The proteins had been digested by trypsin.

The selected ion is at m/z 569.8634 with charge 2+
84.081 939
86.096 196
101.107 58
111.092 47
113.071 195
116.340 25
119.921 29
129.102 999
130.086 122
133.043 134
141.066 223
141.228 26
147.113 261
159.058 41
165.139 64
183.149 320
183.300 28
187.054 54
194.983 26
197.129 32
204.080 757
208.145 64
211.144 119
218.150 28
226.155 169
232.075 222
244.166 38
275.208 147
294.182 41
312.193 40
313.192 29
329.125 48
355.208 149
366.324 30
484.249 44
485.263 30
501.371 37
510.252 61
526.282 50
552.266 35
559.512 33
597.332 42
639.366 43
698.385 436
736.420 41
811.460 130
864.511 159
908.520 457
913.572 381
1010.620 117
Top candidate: KPPVTDLIKK
How sure: 0.98
Chemical formula: C53H95N13O14
Theoretical neutral mass: 1137.7121 Da
Explained intensity: 49%
Bonds covered: 5 of 9
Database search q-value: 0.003
Organism: Helicobacter pylori
Precursor neutral mass: 1137.712 Da
Order not shown by the fragments: P3-D6
Assigned peaks: 129.102 y1-H2O+, 84.081 immonium K-NH3, 913.572 y8+, 147.113 y1+, 86.096 immonium L/I, 226.155 b2+, 864.511 b8+, 275.208 y2+, 130.086 y1-NH3+, 1010.620 y9+, 208.145 b2-H2O+, 510.252 int. PPVTD, 101.107 a1+, 639.366 int. PVTDLI, 294.182 int. PPV, 501.371 y4+